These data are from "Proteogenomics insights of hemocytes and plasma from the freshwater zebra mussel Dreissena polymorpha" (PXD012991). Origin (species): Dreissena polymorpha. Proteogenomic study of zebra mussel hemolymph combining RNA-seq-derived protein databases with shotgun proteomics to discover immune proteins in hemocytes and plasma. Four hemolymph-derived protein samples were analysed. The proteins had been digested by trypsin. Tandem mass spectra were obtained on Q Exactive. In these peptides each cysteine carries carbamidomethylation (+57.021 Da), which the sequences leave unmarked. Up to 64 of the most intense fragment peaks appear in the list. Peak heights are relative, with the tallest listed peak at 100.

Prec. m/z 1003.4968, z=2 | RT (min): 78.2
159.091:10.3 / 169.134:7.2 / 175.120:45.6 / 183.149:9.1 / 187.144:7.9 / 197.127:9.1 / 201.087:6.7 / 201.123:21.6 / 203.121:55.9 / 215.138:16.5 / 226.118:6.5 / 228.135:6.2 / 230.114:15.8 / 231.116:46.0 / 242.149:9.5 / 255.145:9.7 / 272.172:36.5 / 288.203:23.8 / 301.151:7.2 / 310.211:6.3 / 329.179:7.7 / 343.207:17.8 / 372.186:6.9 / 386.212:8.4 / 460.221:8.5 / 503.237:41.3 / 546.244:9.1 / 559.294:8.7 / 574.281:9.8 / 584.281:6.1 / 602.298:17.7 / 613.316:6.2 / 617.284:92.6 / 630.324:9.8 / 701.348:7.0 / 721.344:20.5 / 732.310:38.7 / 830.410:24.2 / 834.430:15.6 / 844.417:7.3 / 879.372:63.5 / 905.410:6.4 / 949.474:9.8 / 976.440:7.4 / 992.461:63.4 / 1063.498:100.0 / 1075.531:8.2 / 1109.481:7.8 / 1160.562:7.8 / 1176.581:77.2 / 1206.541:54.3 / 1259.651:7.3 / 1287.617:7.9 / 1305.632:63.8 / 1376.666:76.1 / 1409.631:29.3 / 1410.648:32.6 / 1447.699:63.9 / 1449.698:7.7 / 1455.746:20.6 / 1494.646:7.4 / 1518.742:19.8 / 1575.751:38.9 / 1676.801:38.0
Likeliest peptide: MVVTGAAAEIALFDACNPR (prob. 0.99)
Modifications: only the fixed ones | Precursor error: +1.5 ppm | Explained intensity: 68% | Bonds covered: 17 of 18 | Source protein: Platelet-derived growth factor (PDGF) family profile domain-containing protein (DPMN_116218, A0A9D4QTC7) | Residues: 66-84 | Neutral mass: 2004.979 Da | Residues whose order the peaks leave open: M1-V2
Assignments: y9 1063.498, y5 617.284, y10 1176.581, y12 1376.666, y13 1447.699, y11 1305.632, y7 879.372, y8 992.461, a2 203.121, b2 231.116, y1 175.120, y15 1575.751, y6 732.310, y16 1676.801, y2 272.172, b9 830.410, int(VT) 201.123, y14 1518.742, int(TGA) 230.114, b7 630.324, y2-17 255.145, y4 546.244, b6 559.294, y3 386.212, y11-18 1287.617, int(TGAA) 301.151, int(AE) 201.087